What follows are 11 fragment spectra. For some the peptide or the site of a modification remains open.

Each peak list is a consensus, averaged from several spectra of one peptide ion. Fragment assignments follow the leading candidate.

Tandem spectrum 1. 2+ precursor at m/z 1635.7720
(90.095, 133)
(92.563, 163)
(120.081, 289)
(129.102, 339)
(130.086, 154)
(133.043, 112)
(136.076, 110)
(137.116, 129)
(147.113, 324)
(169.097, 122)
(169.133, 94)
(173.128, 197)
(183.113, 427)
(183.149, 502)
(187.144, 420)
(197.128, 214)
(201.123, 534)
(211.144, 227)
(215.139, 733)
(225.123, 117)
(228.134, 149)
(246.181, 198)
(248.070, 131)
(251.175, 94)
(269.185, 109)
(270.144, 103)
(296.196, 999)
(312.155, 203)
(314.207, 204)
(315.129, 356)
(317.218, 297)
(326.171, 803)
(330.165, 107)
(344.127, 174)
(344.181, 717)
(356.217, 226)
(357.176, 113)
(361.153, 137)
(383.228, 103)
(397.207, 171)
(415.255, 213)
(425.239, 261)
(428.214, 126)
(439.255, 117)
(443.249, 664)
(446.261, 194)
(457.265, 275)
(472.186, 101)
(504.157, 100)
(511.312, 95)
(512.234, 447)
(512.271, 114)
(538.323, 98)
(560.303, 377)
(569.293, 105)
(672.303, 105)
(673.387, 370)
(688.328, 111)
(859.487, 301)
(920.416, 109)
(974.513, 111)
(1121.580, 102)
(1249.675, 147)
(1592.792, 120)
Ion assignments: 147.113 -> y(1) +K, 246.181 -> y(2) +V, 317.218 -> y(3) +A, 446.261 -> y(4) +E, 560.303 -> y(5) +N, 673.387 -> y(6) +L, 859.487 -> y(8) +SV, 974.513 -> y(9) +D, 1121.580 -> y(10) +F, 1249.675 -> y(11) +K, 1592.792 -> y(14) +PMD, 201.123 -> b(2) +VT, 314.207 -> b(3) +L, 443.249 -> b(4) +E, 129.102 -> y(1)-H2O, 130.086 -> y(1)-NH3, 183.113 -> b(2)-H2O, 296.196 -> b(3)-H2O, 425.239 -> b(4)-H2O, 538.323 -> b(5)-H2O, 173.128 -> a(2), 415.255 -> a(4), 183.149 -> internal PI-CO, 187.144 -> internal TL-CO, 197.128 -> internal TL-H2O, 211.144 -> internal PI, 215.139 -> internal TL, 228.134 -> internal LN, 248.070 -> internal SGC, 312.155 -> internal ELS-H2O, 315.129 -> internal NEA, 326.171 -> internal PID, 330.165 -> internal ELS, 344.127 -> internal PMD, 344.181 -> internal TLE, 356.217 -> internal LEL, 357.176 -> internal LNE, 361.153 -> internal LSGC, 397.207 -> internal PIDA, 428.214 -> internal LNEA, 457.265 -> internal TLEL, 504.157 -> internal C[+57.0215]PMD, 512.234 -> internal PIDAD, 120.081 -> imm(F), 133.043 -> imm(C(cam))
ID: VTLELSGCPIDADGFC[+57.0215]PMDKFDSVLNEAVK - high, 90%

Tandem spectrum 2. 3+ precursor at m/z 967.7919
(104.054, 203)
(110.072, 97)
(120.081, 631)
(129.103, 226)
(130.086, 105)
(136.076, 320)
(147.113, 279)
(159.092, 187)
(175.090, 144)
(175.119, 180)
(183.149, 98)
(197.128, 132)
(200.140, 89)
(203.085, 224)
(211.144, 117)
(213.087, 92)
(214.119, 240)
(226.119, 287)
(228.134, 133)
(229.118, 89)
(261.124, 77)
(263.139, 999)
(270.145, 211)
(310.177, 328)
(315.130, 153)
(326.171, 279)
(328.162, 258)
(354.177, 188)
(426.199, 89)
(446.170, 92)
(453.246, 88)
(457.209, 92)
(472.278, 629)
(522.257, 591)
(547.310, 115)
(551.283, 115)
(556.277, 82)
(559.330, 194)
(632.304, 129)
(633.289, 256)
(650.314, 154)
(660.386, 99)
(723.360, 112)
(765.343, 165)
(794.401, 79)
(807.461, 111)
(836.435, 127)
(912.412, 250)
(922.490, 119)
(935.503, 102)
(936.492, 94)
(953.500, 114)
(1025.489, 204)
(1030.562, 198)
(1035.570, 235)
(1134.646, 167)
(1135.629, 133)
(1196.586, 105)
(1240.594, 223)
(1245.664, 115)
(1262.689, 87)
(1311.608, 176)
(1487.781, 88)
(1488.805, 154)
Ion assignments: 147.113 -> y(1) +K, 310.177 -> y(2) +Y, 522.257 -> y(4) +PD, 650.314 -> y(5) +Q, 765.343 -> y(6) +D, 912.412 -> y(7) +F, 1025.489 -> y(8) +I, 1240.594 -> y(11) +GSA, 214.119 -> b(2) +VN, 129.103 -> y(1)-H2O, 130.086 -> y(1)-NH3, 632.304 -> y(5)-H2O, 633.289 -> y(5)-NH3, 794.401 -> b(8)-H2O, 228.134 -> internal VAG, 315.130 -> internal AGAD, 104.054 -> imm(M), 120.081 -> imm(F), 136.076 -> imm(Y)
ID: VNN[+0.9840]IGEIAAAGADM[+15.9949]FVAGSAIFDQPDYK - moderate, 75%; alternatively VN[+0.9840]NIGEIAAAGADM[+15.9949]FVAGSAIFDQPDYK - very low, 15%

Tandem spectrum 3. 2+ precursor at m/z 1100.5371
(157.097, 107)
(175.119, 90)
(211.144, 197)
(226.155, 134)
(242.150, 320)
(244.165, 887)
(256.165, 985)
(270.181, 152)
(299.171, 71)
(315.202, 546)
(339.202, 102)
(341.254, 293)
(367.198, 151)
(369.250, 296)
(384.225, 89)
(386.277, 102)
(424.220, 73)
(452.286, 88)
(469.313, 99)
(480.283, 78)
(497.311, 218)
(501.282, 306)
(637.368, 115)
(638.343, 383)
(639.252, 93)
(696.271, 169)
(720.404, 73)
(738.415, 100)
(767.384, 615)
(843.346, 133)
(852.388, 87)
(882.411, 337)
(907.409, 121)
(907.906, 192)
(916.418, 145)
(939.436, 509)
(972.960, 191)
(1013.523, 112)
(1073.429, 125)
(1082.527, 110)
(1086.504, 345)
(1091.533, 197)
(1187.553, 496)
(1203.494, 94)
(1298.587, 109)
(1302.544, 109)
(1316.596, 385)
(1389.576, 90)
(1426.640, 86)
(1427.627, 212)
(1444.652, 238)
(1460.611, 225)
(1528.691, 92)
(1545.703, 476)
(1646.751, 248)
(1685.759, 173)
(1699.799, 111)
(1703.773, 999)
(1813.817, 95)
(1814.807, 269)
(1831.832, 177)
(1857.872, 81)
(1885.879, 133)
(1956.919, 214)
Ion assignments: 244.165 -> y(2) +PK, 315.202 -> y(3) +A, 501.282 -> y(4) +W, 638.343 -> y(5) +H, 767.384 -> y(6) +E, 882.411 -> y(7) +N[+0.9840], 939.436 -> y(8) +G, 1086.504 -> y(9) +F, 1187.553 -> y(10) +T, 1316.596 -> y(11) +E, 1444.652 -> y(12) +Q, 1545.703 -> y(13) +T, 1646.751 -> y(14) +T, 1703.773 -> y(15) +G, 852.388 -> y(15) 2+, 1831.832 -> y(16) +Q, 916.418 -> y(16) 2+, 972.960 -> y(17) 2+ +L, 157.097 -> b(2) +VG, 256.165 -> b(3) +V, 369.250 -> b(4) +L, 497.311 -> b(5) +Q, 1013.523 -> b(10), 1699.799 -> b(16), 1885.879 -> b(17) +W, 1956.919 -> b(18) +A, 226.155 -> y(2)-H2O, 1298.587 -> y(11)-H2O, 1426.640 -> y(12)-H2O, 1427.627 -> y(12)-NH3, 1685.759 -> y(15)-H2O, 1813.817 -> y(16)-H2O, 1814.807 -> y(16)-NH3, 907.409 -> y(16)-H2O 2+, 907.906 -> y(16)-NH3 2+, 480.283 -> b(5)-NH3, 637.368 -> b(7)-H2O, 738.415 -> b(8)-H2O, 341.254 -> a(4), 469.313 -> a(5), 1857.872 -> a(17), 1091.533 -> precursor-H2O 2+, 242.150 -> internal LQ, 270.181 -> internal GVL, 299.171 -> internal LQG
ID: VGVLQGTTQETFGN[+0.9840]EHWAPK - very high, 99%

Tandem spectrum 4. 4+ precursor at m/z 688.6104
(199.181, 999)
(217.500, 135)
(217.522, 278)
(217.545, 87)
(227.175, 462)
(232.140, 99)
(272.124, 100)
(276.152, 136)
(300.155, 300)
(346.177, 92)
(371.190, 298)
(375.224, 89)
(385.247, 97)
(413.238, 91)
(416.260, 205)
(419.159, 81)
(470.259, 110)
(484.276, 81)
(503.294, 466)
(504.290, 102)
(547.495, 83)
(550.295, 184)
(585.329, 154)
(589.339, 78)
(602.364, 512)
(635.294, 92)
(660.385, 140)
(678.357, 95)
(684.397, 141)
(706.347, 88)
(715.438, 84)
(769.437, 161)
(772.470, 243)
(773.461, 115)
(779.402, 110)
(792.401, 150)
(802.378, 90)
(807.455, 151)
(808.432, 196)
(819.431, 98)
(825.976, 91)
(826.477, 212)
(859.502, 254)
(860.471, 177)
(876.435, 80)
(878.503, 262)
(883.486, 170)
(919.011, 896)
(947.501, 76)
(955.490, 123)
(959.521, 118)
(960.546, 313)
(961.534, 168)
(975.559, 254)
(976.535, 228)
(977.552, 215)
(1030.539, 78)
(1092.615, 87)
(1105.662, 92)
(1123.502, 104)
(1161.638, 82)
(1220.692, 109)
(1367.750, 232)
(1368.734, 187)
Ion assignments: 232.140 -> y(2) +GR, 416.260 -> y(4) +AL, 503.294 -> y(5) +S, 602.364 -> y(6) +V, 715.438 -> y(7) +I, 772.470 -> y(8) +G, 859.502 -> y(9) +S, 960.546 -> y(10) +T, 272.124 -> b(3) +VGD, 635.294 -> b(6) +YTV, 706.347 -> b(7) +A, 819.431 -> b(8) +I, 876.435 -> b(9) +G, 585.329 -> y(6)-NH3, 300.155 -> internal LGE, 385.247 -> internal TVAI, 504.290 -> y(5) iso1, 773.461 -> y(8) iso1, 961.534 -> y(10) iso1
ID: VGDYTVAIGN[+0.9840]PFGLGETVTSGIVSALGR - high, 90%

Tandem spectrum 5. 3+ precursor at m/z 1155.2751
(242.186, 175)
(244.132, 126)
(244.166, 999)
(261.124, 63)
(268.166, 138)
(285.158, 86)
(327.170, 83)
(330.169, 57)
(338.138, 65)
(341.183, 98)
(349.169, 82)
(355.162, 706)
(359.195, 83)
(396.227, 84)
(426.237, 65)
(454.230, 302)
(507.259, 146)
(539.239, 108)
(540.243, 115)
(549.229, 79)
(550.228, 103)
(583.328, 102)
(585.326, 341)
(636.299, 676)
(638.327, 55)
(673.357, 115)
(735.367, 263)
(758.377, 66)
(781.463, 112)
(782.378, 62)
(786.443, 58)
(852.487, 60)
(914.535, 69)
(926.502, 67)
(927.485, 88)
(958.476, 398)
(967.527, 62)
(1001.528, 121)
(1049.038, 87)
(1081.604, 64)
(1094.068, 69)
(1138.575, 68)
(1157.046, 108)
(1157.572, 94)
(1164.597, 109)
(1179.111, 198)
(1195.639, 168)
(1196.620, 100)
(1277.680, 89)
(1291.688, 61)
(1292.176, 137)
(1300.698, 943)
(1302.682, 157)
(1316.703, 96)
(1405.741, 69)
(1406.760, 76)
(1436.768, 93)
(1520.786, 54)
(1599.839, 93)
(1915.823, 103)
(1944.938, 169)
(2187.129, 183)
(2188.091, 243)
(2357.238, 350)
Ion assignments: 244.166 -> y(2) +PK, 359.195 -> y(3) +D, 673.357 -> y(6) +SNL, 786.443 -> y(7) +L, 1001.528 -> y(9) +SQ, 1164.597 -> y(10) +Y, 1277.680 -> y(11) +L, 1405.741 -> y(12) +Q, 1520.786 -> y(13) +D, 1300.698 -> y(24) 2+, 2187.129 -> b(20), 1094.068 -> b(20) 2+, 341.183 -> y(3)-H2O, 285.158 -> y(5)-NH3 2+, 1291.688 -> y(24)-H2O 2+, 1292.176 -> y(24)-NH3 2+, 1406.760 -> y(12) iso1
ID: VLFNFN[+0.9840]KATLKPEGQAALDQLYSQLSNLDPK - low, 45%; alternatively VLFN[+0.9840]FNKATLKPEGQAALDQLYSQLSNLDPK - low, 40%

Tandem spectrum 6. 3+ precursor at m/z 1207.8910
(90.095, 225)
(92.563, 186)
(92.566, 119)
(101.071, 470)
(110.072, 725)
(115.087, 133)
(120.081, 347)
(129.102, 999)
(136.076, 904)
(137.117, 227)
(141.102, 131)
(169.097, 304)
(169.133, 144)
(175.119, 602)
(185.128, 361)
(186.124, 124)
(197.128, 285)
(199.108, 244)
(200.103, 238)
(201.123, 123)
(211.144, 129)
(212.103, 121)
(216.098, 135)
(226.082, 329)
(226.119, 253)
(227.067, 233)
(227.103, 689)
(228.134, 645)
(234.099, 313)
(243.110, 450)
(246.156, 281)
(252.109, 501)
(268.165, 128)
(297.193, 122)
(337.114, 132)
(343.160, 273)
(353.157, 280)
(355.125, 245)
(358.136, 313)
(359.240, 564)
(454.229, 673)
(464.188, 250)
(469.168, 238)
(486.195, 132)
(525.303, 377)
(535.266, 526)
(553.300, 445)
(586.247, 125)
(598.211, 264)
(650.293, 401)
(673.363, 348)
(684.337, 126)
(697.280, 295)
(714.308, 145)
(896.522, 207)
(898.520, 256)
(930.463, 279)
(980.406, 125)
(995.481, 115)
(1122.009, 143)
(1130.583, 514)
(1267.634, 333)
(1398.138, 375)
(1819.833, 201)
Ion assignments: 175.119 -> y(1) +R, 246.156 -> y(2) +A, 359.240 -> y(3) +I, 673.363 -> y(6) +AQD, 930.463 -> y(8) +QE, 1130.583 -> y(10) +SL, 1267.634 -> y(11) +H, 1398.138 -> y(24) 2+, 228.134 -> b(2) +VQ, 343.160 -> b(3) +D, 586.247 -> b(5) +QN[+0.9840], 714.308 -> b(6) +Q, 697.280 -> b(6)-NH3, 454.229 -> internal N[+0.9840]QIP, 101.071 -> imm(Q), 110.072 -> imm(H), 136.076 -> imm(Y)
ID: VQDQN[+0.9840]QIPELN[+0.9840]VYQCGTYQMHSLQEAQDIAR - high, 85%

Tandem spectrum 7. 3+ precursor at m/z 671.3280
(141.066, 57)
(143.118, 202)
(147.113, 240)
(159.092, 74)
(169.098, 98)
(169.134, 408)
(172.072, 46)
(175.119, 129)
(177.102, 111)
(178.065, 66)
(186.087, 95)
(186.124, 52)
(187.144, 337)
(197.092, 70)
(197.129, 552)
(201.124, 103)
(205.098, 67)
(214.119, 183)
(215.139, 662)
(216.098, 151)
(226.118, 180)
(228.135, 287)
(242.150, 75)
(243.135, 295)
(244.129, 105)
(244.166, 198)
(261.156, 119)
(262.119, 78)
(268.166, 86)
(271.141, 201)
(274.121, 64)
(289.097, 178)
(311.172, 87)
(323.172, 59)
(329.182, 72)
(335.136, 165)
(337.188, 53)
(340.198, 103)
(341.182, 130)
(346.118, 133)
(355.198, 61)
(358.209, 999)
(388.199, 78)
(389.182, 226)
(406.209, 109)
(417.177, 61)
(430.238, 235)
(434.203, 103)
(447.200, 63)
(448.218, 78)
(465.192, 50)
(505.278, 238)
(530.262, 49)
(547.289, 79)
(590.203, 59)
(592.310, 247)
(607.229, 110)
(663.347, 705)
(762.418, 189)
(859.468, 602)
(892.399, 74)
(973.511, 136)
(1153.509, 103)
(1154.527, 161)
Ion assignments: 147.113 -> y(1) +K, 261.156 -> y(2) +N, 358.209 -> y(3) +P, 505.278 -> y(4) +F, 592.310 -> y(5) +S, 663.347 -> y(6) +A, 762.418 -> y(7) +V, 859.468 -> y(8) +P, 430.238 -> y(8) 2+, 973.511 -> y(9) +N, 214.119 -> b(2) +VN, 271.141 -> b(3) +G, 434.203 -> b(4) +Y, 547.289 -> b(5) +I, 892.399 -> b(8) +C[+57.0215]QG, 1153.509 -> b(10) +FN, 244.129 -> y(2)-NH3, 340.198 -> y(3)-H2O, 341.182 -> y(3)-NH3, 323.172 -> y(6)-H2O 2+, 197.092 -> b(2)-NH3, 417.177 -> b(4)-NH3, 530.262 -> b(5)-NH3, 186.124 -> a(2), 406.209 -> a(4), 169.134 -> internal PV-CO, 172.072 -> internal NG, 177.102 -> internal GF-CO, 186.087 -> internal QG, 197.129 -> internal PV, 205.098 -> internal GF, 262.119 -> internal FN, 268.166 -> internal PVA, 274.121 -> internal IC[+57.0215], 289.097 -> internal C[+57.0215]Q, 311.172 -> internal NPV, 335.136 -> internal NGY, 346.118 -> internal C[+57.0215]QG, 355.198 -> internal PVAS, 447.200 -> internal QGFN, 448.218 -> internal NGYI
ID: VNGYIC[+57.0215]QGFNPVASFPNK - very high, 99%

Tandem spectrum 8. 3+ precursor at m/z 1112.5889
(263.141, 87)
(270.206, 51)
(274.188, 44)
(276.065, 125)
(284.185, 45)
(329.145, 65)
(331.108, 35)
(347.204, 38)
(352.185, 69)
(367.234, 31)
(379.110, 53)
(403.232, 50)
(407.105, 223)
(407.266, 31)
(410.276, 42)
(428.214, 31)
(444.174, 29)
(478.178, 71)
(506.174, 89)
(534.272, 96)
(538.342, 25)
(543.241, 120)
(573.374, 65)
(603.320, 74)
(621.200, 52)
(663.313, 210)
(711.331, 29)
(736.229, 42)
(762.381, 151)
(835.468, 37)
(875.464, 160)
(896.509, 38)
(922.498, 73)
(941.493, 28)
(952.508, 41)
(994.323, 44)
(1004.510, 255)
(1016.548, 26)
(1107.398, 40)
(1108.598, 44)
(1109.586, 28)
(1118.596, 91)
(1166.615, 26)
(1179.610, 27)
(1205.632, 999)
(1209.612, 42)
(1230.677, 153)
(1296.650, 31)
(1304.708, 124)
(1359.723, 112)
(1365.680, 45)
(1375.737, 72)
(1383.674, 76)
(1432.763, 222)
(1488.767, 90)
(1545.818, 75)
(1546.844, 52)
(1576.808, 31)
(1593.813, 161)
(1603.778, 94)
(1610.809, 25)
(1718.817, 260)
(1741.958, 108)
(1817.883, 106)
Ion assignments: 347.204 -> y(3) +ATR, 573.374 -> y(5) +LI, 835.468 -> y(7) +FD, 922.498 -> y(8) +S, 1205.632 -> y(10) +PW, 603.320 -> y(10) 2+, 1304.708 -> y(11) +V, 1375.737 -> y(12) +A, 1432.763 -> y(13) +G, 1741.958 -> y(16) +PVL, 329.145 -> b(3) +VN[+0.9840]N, 428.214 -> b(4) +V, 543.241 -> b(5) +D, 711.331 -> b(7) +PA, 952.508 -> b(9) +KL, 1016.548 -> b(20) 2+, 367.234 -> internal PVLG, 407.266 -> internal PLPV, 410.276 -> internal PAKL, 444.174 -> internal N[+0.9840]NVD
ID: VN[+0.9840]NVDPAKLQ[+0.9840]ESSPLPVLGAVPWSFDLIATR - low, 55%; alternatively VNN[+0.9840]VDPAKLQ[+0.9840]ESSPLPVLGAVPWSFDLIATR - low, 40%

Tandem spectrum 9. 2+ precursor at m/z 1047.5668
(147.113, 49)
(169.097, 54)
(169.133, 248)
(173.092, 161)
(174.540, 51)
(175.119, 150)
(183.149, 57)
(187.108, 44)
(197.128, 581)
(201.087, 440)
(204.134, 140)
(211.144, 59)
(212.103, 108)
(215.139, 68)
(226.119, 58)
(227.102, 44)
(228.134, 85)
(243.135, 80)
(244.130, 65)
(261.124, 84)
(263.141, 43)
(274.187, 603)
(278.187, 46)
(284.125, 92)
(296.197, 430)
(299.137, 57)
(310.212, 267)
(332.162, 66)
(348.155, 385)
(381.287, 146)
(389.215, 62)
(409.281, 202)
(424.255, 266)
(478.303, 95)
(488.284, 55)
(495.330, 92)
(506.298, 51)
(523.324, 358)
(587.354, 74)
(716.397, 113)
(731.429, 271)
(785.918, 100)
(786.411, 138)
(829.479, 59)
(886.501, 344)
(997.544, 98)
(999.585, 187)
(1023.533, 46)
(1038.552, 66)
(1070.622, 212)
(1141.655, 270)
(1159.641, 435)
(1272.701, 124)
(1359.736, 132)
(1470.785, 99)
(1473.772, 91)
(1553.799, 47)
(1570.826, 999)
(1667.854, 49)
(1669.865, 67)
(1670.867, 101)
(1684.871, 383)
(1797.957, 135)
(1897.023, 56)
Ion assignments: 175.119 -> y(1) +R, 274.187 -> y(2) +V, 389.215 -> y(3) +D, 488.284 -> y(4) +V, 587.354 -> y(5) +V, 716.397 -> y(6) +E, 829.479 -> y(7) +I, 886.501 -> y(8) +G, 999.585 -> y(9) +L, 1070.622 -> y(10) +A, 1141.655 -> y(11) +A, 1272.701 -> y(12) +M, 1359.736 -> y(13) +S, 1473.772 -> y(14) +N, 1570.826 -> y(15) +P, 785.918 -> y(15) 2+, 197.128 -> b(2) +VP, 296.197 -> b(3) +V, 409.281 -> b(4) +I, 1553.799 -> y(15)-NH3, 1667.854 -> y(16)-H2O, 278.187 -> b(3)-H2O, 506.298 -> b(5)-H2O, 169.133 -> a(2), 381.287 -> a(4), 212.103 -> internal PN, 215.139 -> internal IE-CO, 243.135 -> internal IE, 299.137 -> internal PNS, 310.212 -> internal PVI, 786.411 -> y(15) 2+ iso1
ID: VPVIN[+0.9840]PNSMAALGIEVVDVR - high, 95%

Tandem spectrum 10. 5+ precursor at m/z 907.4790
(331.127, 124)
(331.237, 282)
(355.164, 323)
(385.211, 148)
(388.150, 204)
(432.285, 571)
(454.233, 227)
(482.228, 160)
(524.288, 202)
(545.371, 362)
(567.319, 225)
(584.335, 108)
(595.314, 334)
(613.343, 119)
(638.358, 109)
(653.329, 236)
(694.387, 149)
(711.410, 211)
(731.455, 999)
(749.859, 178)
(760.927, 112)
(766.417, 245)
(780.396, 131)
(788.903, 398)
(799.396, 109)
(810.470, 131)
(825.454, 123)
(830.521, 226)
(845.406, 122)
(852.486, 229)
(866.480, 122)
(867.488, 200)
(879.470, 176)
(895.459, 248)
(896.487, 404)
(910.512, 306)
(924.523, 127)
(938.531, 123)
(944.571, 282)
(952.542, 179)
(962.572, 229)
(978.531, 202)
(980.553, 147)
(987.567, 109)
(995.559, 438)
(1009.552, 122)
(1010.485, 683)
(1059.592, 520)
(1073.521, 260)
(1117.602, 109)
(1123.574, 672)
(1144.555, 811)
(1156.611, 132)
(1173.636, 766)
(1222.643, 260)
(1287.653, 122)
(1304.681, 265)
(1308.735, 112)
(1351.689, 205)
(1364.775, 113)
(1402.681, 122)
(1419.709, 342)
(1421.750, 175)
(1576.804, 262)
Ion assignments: 331.237 -> y(3) +LAK, 432.285 -> y(4) +T, 545.371 -> y(5) +L, 731.455 -> y(6) +W, 830.521 -> y(7) +V, 944.571 -> y(8) +N, 1059.592 -> y(9) +D, 1173.636 -> y(10) +N, 1304.681 -> y(11) +M, 1419.709 -> y(12) +D, 1123.574 -> y(20) 2+, 385.211 -> b(4), 711.410 -> b(7) +NLV, 825.454 -> b(8) +N, 896.487 -> b(9) +A, 995.559 -> b(10) +V, 987.567 -> b(19) 2+, 910.512 -> b(26) 3+, 1156.611 -> y(10)-NH3, 1287.653 -> y(11)-NH3, 1402.681 -> y(12)-NH3, 482.228 -> b(5)-NH3, 595.314 -> b(6)-NH3, 694.387 -> b(7)-NH3, 879.470 -> b(9)-NH3, 978.531 -> b(10)-NH3, 331.127 -> internal SQD, 388.150 -> internal GSQD
ID: VGVENLVNAVPQLKDIANVKGEQVVN[+0.9840]IGSQDMNDNVWLTLAK - low, 50%; alternatively VGVENLVNAVPQLKDIAN[+0.9840]VKGEQVVNIGSQDMNDNVWLTLAK - low, 40%

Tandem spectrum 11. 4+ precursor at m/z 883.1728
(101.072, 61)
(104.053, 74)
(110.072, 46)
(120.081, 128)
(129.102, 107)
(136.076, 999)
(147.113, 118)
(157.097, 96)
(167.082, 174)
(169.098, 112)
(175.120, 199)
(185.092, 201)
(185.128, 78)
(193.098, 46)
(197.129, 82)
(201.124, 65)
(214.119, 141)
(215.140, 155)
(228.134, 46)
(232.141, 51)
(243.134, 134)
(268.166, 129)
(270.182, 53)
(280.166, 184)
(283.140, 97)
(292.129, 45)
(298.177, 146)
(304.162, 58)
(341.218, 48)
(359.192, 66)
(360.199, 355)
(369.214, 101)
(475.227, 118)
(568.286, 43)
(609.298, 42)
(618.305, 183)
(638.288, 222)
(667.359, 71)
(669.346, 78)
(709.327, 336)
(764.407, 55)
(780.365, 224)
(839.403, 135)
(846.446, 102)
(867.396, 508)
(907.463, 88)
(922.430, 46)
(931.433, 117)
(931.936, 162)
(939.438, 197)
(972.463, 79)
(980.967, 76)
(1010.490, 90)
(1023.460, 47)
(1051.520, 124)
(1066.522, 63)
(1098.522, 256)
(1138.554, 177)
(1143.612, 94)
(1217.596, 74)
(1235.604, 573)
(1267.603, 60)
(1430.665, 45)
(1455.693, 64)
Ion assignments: 175.120 -> y(1) +R, 232.141 -> y(2) +G, 360.199 -> y(3) +Q, 475.227 -> y(4) +D, 638.288 -> y(5) +Y, 709.327 -> y(6) +A, 780.365 -> y(7) +A, 867.396 -> y(8) +S, 1051.520 -> y(10) +LA, 1138.554 -> y(11) +S, 1235.604 -> y(12) +P, 618.305 -> y(12) 2+, 1455.693 -> y(14) +GY, 1066.522 -> b(20) 2+, 1217.596 -> y(12)-H2O, 609.298 -> y(12)-H2O 2+, 972.463 -> b(18)-H2O 2+, 129.102 -> internal VG-CO, 157.097 -> internal VG, 167.082 -> internal PS-H2O, 185.092 -> internal PS, 185.128 -> internal LA, 201.124 -> internal SL, 228.134 -> internal AVG, 270.182 -> internal VIG, 280.166 -> internal PSL-H2O, 292.129 -> internal YQ, 298.177 -> internal PSL, 359.192 -> internal SLAS, 369.214 -> internal PSLA, 568.286 -> internal PHVYA, 667.359 -> internal PHVYAV, 101.072 -> imm(Q), 104.053 -> imm(M), 110.072 -> imm(H), 136.076 -> imm(Y)
ID: VN[+0.9840]SMYQTAQPHVYAVGDVIGYPSLASAAYDQGR - moderate, 65%; alternatively VNSMYQ[+0.9840]TAQPHVYAVGDVIGYPSLASAAYDQGR - very low, 10%; alternatively VNSMYQTAQ[+0.9840]PHVYAVGDVIGYPSLASAAYDQGR - very low, 10%

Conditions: The sample is from Escherichia coli. The technique used to fragment the peptides was HCD.